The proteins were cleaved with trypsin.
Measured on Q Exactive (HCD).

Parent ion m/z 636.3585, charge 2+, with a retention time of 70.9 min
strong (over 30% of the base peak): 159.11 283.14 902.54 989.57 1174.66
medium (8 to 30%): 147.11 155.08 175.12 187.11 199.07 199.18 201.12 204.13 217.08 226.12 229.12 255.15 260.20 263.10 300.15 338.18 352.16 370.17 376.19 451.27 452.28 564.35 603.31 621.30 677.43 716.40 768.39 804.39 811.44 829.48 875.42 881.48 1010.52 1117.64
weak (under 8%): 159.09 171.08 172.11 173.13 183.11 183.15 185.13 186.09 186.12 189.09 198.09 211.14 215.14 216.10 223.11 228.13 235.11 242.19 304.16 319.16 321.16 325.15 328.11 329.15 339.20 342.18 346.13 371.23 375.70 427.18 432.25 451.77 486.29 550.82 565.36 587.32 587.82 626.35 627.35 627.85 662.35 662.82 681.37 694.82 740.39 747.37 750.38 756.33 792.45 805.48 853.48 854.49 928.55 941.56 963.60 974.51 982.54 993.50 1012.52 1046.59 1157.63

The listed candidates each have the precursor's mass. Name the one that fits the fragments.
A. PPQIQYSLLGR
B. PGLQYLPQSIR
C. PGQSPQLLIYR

The answer is PGQSPQLLIYR, option C. Ion matches (b and y): 2 for A, 4 for B and 14 for C.

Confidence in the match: firm
Peak annotations:
175.12 y1+
338.18 y2+
451.27 y3+
564.35 y4+
677.43 y5+
805.48 y6+
902.54 y7+
451.77 y7++
989.57 y8+
1117.64 y9+
1174.66 y10+
155.08 b2+
283.14 b3+
370.17 b4+
321.16 y2-NH3+
486.29 y8-H2O++
1157.63 y10-NH3+
352.16 b4-H2O+
255.15 a3+
342.18 a4+
627.35 parent-H2O++
627.85 parent-NH3++
339.20 int. PQL